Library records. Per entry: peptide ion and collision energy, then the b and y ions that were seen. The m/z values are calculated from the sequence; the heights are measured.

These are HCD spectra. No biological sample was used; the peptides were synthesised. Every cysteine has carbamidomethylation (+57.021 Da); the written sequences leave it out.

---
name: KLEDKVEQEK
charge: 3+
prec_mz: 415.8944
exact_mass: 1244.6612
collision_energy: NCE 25
mz: [147.113,242.186,276.155,307.679,316.666,357.213,371.229,380.714,404.214,421.735,438.227,485.764,486.256,502.748,533.257,550.285,559.290,614.351,632.325,713.419,760.420,875.447,1004.490]
intensity: [10,2,3,1,8,4,4,8,19,2,17,1,10,24,30,9,100,9,17,1,2,5,1]
annotation: ["y1","b2","y2","b5²⁺","y5²⁺","b6²⁺","b3","y6²⁺","y3","b7²⁺","y7²⁺","b8²⁺","b4","y8²⁺","y4","b9²⁺","y9²⁺","b5","y5","b6","y6","y7","y8"]

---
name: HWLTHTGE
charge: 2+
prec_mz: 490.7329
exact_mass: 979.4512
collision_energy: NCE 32
mz: [148.060,205.082,306.130,324.146,329.164,338.172,388.696,417.206,422.203,437.230,443.188,538.277,544.236,657.320,675.336,843.400]
intensity: [41,39,45,97,15,100,75,38,1,19,57,56,40,77,27,71]
annotation: ["y1","y2","y3","b2","y6²⁺","b5²⁺","b6²⁺","b7²⁺","y7²⁺","b3","y4","b4","y5","y6","b5","y7"]

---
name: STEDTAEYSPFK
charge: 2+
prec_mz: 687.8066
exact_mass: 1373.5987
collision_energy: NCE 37
mz: [147.113,189.087,294.181,318.130,391.234,433.157,478.266,534.204,605.241,641.329,770.372,841.409,942.457,1057.484,1186.526]
intensity: [17,26,23,2,100,4,42,2,1,20,15,16,11,12,6]
annotation: ["y1","b2","y2","b3","y3","b4","y4","b5","b6","y5","y6","y7","y8","y9","y10"]

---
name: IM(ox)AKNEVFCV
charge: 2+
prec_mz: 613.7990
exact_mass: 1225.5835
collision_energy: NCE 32
mz: [118.086,261.127,278.117,332.164,352.176,401.710,425.185,460.259,475.244,555.260,574.302,703.344,802.413,895.434,949.481,966.471,1109.512,1113.507]
intensity: [7,17,100,9,5,14,13,3,6,2,4,21,37,3,25,13,2,4]
annotation: ["y1","b2","y2","b3","b6²⁺","b7²⁺","y3","b4","b8²⁺","b9²⁺","b5","b6","b7","y7","b8","y8","b9","y9"]

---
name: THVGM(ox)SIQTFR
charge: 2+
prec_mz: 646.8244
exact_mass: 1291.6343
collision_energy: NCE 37
mz: [175.119,239.114,322.187,338.182,395.204,423.235,551.294,596.301,664.378,751.410,870.414,898.445,955.467,1054.535]
intensity: [13,100,3,24,3,4,4,5,5,11,1,1,15,14]
annotation: ["y1","b2","y2","b3","b4","y3","y4","y10²⁺","y5","y6","b8","y7","y8","y9"]

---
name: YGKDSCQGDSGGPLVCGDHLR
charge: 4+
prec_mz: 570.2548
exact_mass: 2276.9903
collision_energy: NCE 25
mz: [175.119,221.092,288.203,356.142,356.187,375.194,379.174,420.171,423.212,425.262,428.708,448.682,464.214,485.250,506.195,523.248,533.777,549.711,551.246,562.287,576.591,590.798,597.310,606.733,634.314,686.642,691.828,705.650,711.277,711.801,720.338,757.341,761.336,784.368,856.409,896.357,1011.384]
intensity: [2,3,2,8,13,6,10,20,9,6,9,10,3,2,32,8,45,11,3,33,2,65,18,11,87,10,43,42,12,11,100,57,3,10,21,3,6]
annotation: ["y1","b2","y2","b6²⁺","y9³⁺","y10³⁺","y6²⁺","b7²⁺","y12³⁺","y3","y7²⁺","b8²⁺","b4","y8²⁺","b9²⁺","y15³⁺","y9²⁺","b10²⁺","b5","y10²⁺","y16³⁺","y11²⁺","y5","b12²⁺","y12²⁺","y19³⁺","y13²⁺","y20³⁺","b6","b14²⁺","y14²⁺","y6","b15²⁺","y15²⁺","y7","b8","b9"]